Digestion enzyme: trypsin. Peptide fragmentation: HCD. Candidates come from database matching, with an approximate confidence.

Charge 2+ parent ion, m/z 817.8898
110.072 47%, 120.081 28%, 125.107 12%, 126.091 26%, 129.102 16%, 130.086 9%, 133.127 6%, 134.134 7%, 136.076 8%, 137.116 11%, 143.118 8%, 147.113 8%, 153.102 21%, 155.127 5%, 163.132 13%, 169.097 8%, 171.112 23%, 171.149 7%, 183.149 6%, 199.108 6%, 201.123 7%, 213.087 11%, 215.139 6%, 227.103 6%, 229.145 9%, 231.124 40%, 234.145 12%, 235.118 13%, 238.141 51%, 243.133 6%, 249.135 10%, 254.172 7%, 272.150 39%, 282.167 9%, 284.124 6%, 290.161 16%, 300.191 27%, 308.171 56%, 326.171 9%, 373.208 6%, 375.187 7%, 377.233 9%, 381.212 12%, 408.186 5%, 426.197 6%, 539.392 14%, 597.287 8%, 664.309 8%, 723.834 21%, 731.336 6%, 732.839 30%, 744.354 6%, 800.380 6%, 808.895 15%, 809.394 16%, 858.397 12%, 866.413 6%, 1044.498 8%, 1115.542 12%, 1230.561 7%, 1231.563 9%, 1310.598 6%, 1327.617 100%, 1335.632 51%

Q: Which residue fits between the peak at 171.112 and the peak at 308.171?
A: The separation is 137.059, consistent with histidine (H) at residue mass 137.059.

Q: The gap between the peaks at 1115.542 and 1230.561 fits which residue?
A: The step is 115.019; aspartate (D) has residue mass 115.027 and matches it.

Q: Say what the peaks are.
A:
  147.113 y1 +K
  234.145 y2 +S
  381.212 y3 +F
  597.287 y5 +SE
  744.354 y6 +F
  858.397 y7 +N
  1044.498 y9 +SV
  1115.542 y10 +A
  1230.561 y11 +D
  1327.617 y12 +P
  664.309 y12²⁺
  732.839 y13²⁺ +H
  171.112 b1 +[+42.0106]-K
  308.171 b2 +H
  129.102 y1-H2O
  130.086 y1-NH3
  1310.598 y12-NH3
  723.834 y13-H2O²⁺
  290.161 b2-H2O
  143.118 a1
  377.233 a3
  808.895 prec-H2O²⁺
  213.087 int(PD)
  235.118 int(HP)
  284.124 int(PDA)
  110.072 imm. H
  120.081 imm. F
  809.394 prec-H2O²⁺ M+1
  1231.563 y11 M+1

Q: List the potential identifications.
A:
  [+42.0106]-KHPDASVNFSEFSK	confident

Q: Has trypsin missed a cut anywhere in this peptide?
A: Total missed: 1 (after K1).

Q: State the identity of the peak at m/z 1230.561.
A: m/z 1230.561 is identified as y11, representing the last 11 residues (DASVNFSEFSK), charge 1+.